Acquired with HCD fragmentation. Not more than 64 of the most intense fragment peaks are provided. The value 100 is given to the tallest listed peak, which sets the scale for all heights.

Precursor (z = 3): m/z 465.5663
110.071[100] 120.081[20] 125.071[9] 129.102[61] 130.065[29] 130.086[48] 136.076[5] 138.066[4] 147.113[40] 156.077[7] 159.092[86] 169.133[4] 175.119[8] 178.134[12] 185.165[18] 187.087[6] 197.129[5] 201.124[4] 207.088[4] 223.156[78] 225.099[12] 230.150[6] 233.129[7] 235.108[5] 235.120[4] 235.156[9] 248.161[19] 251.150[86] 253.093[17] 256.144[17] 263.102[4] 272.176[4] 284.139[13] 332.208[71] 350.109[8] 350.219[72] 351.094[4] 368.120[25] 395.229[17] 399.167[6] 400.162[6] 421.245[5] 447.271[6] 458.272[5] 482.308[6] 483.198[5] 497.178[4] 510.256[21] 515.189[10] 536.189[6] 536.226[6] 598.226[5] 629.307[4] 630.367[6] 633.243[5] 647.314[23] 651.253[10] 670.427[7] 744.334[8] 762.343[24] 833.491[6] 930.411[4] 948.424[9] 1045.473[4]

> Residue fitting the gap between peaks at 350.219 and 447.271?
gap=97.052; residue=proline (P); residue mass=97.053

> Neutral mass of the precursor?
1393.677 Da; that is (m/z − 1.00728) times 3.

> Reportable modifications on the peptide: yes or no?
Yes (deamidation on N6).

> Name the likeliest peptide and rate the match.
HLVPWN(+0.98)HDFTK, 0.99

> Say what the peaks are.
147.113 y1; 248.161 y2; 395.229 y3; 510.256 y4; 647.314 y5; 762.343 y6; 948.424 y7; 1045.473 y8; 251.150 b2; 350.219 b3; 447.271 b4; 129.102 y1-H2O; 130.086 y1-NH3; 230.150 y2-H2O; 744.334 y6-H2O; 930.411 y7-H2O; 332.208 b3-H2O; 223.156 a2; 169.133 int(VP-CO); 197.129 int(VP); 225.099 int(N(+0.98)H-CO); 235.108 int(DF-CO); 253.093 int(N(+0.98)H); 256.144 int(PW-CO); 263.102 int(DF); 284.139 int(PW); 368.120 int(N(+0.98)HD); 399.167 int(PWN(+0.98)); 400.162 int(HDF); 515.189 int(N(+0.98)HDF); 536.226 int(PWN(+0.98)H); 651.253 int(PWN(+0.98)HD); 110.071 imm. H; 120.081 imm. F; 159.092 imm. W